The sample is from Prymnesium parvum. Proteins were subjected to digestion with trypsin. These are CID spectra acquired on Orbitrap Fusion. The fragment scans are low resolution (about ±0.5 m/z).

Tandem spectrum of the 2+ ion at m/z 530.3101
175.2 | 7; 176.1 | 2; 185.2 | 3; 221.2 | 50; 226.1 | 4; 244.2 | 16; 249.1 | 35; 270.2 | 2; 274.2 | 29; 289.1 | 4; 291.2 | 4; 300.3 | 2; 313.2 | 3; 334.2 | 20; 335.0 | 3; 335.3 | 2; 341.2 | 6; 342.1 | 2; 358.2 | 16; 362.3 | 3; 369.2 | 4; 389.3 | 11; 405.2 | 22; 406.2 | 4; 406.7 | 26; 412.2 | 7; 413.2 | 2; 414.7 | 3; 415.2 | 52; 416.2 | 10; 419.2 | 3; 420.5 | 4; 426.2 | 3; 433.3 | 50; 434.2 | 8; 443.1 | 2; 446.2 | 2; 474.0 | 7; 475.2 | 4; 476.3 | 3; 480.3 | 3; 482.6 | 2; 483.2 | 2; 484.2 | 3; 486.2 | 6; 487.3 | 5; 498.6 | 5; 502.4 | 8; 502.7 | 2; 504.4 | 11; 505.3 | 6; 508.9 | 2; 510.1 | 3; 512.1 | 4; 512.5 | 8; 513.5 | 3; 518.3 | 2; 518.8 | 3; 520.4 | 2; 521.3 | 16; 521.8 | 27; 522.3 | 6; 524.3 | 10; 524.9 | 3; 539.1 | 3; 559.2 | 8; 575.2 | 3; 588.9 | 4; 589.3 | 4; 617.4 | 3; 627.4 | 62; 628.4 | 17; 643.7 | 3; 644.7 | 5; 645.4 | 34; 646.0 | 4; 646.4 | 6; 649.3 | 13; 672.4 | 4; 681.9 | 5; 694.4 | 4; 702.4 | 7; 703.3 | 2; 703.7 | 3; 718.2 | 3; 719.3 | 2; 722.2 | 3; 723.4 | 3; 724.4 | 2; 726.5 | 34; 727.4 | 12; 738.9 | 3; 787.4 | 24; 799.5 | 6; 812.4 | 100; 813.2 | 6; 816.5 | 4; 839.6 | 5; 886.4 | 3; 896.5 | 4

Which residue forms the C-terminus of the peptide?
Lysine (K).

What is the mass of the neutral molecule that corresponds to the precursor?
1058.606 Da, calculated as (m/z − 1.00728) × 2.

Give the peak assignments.
244.2 y2 | 358.2 y3 | 415.2 y4 | 627.4 y6 | 726.5 y7 | 839.6 y8 | 221.2 b2 | 334.2 b3 | 433.3 b4 | 645.4 b6 | 702.4 b7 | 816.5 b8 | 226.1 y2-H2O | 341.2 y3-NH3 | 799.5 b8-NH3 | 405.2 a4 | 521.3 precursor-H2O^2 | 416.2 y4 iso1 | 434.2 b4 iso1 | 628.4 y6 iso1 | 703.3 b7 iso1 | 727.4 y7 iso1

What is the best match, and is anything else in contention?
YGLVVLGNPK
Certainty: near certain, 99%
Close rivals: n/a